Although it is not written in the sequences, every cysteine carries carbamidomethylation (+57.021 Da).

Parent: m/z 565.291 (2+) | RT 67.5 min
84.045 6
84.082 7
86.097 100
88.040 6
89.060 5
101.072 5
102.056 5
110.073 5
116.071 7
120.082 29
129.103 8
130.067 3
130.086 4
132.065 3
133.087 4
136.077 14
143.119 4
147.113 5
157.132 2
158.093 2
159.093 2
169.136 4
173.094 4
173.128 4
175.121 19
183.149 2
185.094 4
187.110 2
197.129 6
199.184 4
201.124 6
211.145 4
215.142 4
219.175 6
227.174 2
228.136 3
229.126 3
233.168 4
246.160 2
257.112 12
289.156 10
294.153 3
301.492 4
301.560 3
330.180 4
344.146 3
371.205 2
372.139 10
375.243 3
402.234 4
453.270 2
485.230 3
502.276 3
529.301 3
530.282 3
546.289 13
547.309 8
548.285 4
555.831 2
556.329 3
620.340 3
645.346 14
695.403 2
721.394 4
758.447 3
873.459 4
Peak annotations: 175.121 = y1 +R, 246.160 = y2 +A, 546.289 = y4 +NW, 645.346 = y5 +V, 758.447 = y6 +L, 873.459 = y7 +D, 257.112 = b2 +[Formyl]-LD, 372.139 = b3 +D, 485.230 = b4 +L, 158.093 = y1-NH3, 229.126 = y2-NH3, 371.205 = y6-NH3^2, 344.146 = a3, 86.097 = L/I immonium, 88.040 = D immonium, 159.093 = W immonium
Possible sequences:
  [Formyl]-LDDLVNWAR - very likely
Modifications: formylation on the N-terminus; Molecular formula: C50H76N14O16; Monoisotopic mass: 1128.5564 Da; Matched intensity: 45%; Backbone bonds with an ion: 6 of 8; Source protein: NADH dehydrogenase [ubiquinone] iron-sulfur protein 7, mitochondrial (NDUFS7, O75251); Residues: 67-75; Observed mass: 1128.567 Da

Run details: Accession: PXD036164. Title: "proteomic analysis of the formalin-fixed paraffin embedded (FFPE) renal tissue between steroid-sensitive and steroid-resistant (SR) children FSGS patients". Sample from Homo sapiens. Recorded for this sample: material: kidney biopsy, formalin-fixed paraffin-embedded; clinical group: focal segmental glomerulosclerosis (children). The sample was digested using trypsin. Setup: Q Exactive HF, HCD.